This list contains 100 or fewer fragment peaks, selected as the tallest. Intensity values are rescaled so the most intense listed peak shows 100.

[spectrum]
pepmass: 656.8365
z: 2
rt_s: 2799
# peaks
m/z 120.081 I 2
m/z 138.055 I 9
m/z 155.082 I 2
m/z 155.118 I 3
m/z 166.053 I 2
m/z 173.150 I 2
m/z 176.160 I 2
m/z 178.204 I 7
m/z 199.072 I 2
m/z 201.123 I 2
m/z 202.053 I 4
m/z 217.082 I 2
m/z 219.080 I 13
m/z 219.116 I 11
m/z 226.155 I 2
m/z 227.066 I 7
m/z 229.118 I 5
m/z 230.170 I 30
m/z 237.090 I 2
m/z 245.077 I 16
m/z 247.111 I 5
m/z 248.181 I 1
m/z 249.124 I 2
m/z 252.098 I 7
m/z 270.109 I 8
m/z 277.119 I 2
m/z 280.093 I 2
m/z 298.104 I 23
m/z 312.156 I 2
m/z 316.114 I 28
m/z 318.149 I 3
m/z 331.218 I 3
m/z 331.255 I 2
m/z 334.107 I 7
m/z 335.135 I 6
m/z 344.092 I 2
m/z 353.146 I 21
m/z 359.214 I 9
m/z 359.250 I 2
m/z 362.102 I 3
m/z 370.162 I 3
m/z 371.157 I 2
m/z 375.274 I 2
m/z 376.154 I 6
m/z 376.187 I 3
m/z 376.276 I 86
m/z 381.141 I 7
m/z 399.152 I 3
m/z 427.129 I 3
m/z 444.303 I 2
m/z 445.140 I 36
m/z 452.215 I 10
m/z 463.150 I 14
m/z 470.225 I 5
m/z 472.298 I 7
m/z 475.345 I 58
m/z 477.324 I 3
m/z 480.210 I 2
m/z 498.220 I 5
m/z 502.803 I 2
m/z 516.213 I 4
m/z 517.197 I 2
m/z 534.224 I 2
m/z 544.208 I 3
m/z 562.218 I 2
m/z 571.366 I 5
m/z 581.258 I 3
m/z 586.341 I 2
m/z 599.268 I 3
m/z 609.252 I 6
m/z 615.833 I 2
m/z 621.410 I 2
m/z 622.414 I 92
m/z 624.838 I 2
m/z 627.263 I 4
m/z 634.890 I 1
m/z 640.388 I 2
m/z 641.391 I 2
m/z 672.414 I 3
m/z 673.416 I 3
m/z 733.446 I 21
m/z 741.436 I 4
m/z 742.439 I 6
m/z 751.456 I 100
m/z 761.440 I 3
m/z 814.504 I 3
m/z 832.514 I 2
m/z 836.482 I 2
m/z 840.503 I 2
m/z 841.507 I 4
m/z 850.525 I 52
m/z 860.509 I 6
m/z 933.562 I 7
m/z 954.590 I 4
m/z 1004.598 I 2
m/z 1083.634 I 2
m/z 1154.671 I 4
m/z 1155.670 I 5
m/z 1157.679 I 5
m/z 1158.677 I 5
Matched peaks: y1+ = 376.276, y2+ = 475.345, y3+ = 622.414, y4+ = 751.456, y5+ = 850.525, b2+ = 245.077, b3+ = 316.114, b4+ = 463.150, b5+ = 562.218, y1-NH3+ = 359.250, y4-H2O+ = 733.446, y5-H2O+ = 832.514, y6-CH4SO+ = 933.562, y7-CH4SO+ = 1004.598, b2-H2O+ = 227.066, b3-H2O+ = 298.104, b4-CH4SO+ = 399.152, b4-H2O+ = 445.140, b5-CH4SO+ = 498.220, b5-H2O+ = 544.208, b6-CH4SO+ = 627.263, a2+ = 217.082, a5+ = 534.224, p-CH4SO++ = 624.838, internal-VE-CO = 201.123, internal-AM[Oxidation] = 219.080, internal-M[Oxidation]V-CO = 219.116, internal-VE = 229.118, internal-M[Oxidation]V = 247.111, internal-EF-CO = 249.124, internal-EF = 277.119, internal-AM[Oxidation]V = 318.149, internal-DAM[Oxidation] = 334.107, internal-M[Oxidation]VE = 376.154, internal-VEF = 376.187, Imm-F = 120.081, intact tag = 230.170
Top hit: EDAM[Oxidation]VEFVK[TMT6plex]
Match probability: 99%
Formula: C55[13C]4H94N11[15N]O19S
Monoisotopic mass: 1311.6583 Da
Error: +0.1 ppm
Explained intensity: 73%
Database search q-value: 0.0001
From protein: Golgi resident protein GCP60 (Acbd3, Q8BMP6)
Position in protein: 152-160
Taxon: Mus musculus
Precursor neutral mass: 1311.658 Da

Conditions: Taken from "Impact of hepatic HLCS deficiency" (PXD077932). The sample material stems from Mus musculus. Conditions of this sample: run type: fraction series; material: liver; genotype: Hlcs floxed; time: 24 h fasted; tmt mix: eGFP-injected control and iCre-injected Hlcs liver knockout; fraction: 6. Enzyme: trypsin. Setup: Orbitrap Fusion Lumos, HCD.